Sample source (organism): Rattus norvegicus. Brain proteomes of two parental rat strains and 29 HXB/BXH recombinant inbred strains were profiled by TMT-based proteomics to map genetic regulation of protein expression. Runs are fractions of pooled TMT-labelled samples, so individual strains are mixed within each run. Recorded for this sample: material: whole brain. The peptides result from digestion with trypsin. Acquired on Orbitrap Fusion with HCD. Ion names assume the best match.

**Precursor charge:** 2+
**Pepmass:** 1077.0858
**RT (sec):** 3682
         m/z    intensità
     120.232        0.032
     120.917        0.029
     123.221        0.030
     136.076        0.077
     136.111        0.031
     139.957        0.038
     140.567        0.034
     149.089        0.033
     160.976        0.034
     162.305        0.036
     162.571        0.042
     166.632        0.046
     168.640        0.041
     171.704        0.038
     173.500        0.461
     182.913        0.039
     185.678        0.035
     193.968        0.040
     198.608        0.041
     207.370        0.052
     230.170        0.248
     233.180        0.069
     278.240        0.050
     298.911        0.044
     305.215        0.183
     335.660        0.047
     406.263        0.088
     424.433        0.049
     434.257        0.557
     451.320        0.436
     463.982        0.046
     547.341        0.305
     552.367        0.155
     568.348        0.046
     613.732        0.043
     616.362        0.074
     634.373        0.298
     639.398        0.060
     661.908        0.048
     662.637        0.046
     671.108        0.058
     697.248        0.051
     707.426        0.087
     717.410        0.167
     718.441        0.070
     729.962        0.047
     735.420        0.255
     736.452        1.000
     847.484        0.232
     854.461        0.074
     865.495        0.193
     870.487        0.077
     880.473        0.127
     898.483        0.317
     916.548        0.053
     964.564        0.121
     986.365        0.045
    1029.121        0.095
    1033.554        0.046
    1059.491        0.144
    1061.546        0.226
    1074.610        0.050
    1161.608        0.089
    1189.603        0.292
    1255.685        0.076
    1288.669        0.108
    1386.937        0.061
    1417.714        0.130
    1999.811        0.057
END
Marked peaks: 736.45 is y4, 434.26 is b1, 451.32 is y1, 898.48 is b5, 547.34 is b2, 634.37 is b3, 1189.60 is b7, 735.42 is b4, 847.48 is y5-18, 1061.55 is b6, 865.50 is y5, 305.22 is whole tag, 717.41 is b4-18, 552.37 is y2, 1417.71 is b9, 880.47 is b5-18, 964.56 is y6, 1288.67 is b8, 1161.61 is a7, 406.26 is a1, 707.43 is a4, 136.08 is immonium Y, 870.49 is a5, 1255.69 is y8, 616.36 is b3-18, 718.44 is y4-18, 639.40 is y3, 1074.61 is y7-18, 1033.55 is a6
First choice: [TMTpro]-ELSTYYQVEPSTK[TMTpro]
Match probability: 99%
Alternative assignments: none
PTMs: a TMTpro tag on the N-terminus and a TMTpro tag on K13 | Share of listed intensity explained: 70% | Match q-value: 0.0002 | Species: Rattus norvegicus | Measured neutral mass: 2152.157 Da | Order not fixed by the main ion series: none